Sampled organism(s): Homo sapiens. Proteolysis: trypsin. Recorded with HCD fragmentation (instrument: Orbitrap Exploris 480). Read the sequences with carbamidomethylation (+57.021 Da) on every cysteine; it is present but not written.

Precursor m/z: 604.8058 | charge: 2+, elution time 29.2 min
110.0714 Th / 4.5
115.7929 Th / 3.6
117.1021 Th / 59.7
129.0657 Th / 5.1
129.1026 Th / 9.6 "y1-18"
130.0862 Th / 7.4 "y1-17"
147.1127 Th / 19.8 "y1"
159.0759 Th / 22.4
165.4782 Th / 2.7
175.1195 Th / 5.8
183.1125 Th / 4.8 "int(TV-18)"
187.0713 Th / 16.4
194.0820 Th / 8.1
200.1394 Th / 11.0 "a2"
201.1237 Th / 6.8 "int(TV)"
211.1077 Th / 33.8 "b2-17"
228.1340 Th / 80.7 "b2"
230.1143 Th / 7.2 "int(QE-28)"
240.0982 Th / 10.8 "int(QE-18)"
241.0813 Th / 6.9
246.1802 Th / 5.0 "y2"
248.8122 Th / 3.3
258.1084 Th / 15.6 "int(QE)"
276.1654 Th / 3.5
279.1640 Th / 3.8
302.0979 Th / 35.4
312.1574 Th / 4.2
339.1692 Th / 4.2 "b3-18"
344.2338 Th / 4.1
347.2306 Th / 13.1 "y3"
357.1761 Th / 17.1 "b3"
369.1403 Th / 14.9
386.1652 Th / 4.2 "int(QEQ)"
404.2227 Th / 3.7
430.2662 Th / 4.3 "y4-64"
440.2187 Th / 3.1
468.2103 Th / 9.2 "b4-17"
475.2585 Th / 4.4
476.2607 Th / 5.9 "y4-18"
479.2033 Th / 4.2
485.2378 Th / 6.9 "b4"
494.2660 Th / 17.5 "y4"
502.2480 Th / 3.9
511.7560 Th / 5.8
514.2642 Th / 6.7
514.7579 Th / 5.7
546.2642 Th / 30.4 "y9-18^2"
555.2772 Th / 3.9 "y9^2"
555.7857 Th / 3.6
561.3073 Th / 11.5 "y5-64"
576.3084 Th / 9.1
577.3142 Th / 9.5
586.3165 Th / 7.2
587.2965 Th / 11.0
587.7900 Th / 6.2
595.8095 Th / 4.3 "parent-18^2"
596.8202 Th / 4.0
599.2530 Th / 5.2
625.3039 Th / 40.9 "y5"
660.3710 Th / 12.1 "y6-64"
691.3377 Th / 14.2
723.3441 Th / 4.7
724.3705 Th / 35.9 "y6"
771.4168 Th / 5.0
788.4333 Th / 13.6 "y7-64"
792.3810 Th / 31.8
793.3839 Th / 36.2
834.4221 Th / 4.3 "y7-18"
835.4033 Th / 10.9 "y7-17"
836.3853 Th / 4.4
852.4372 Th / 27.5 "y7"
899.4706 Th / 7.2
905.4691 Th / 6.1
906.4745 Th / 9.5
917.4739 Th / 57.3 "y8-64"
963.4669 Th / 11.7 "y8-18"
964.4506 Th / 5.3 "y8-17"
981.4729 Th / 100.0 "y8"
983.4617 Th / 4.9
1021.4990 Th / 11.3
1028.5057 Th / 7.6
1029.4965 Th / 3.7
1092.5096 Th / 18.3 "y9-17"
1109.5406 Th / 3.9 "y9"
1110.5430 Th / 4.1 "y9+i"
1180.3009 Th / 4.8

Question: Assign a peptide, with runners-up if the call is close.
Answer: VQEQVMM(+15.99)TVK, probability 98%
Probable co-eluting peptide: DADLTDTAQTR (2+, m/z 603.78): y1 175.1195, b2 187.0713, y2 276.1654, b3 302.0979, y3 404.2227, y4 475.2585, y5 576.3084, y6 691.3377, y7 792.3810, y8 905.4691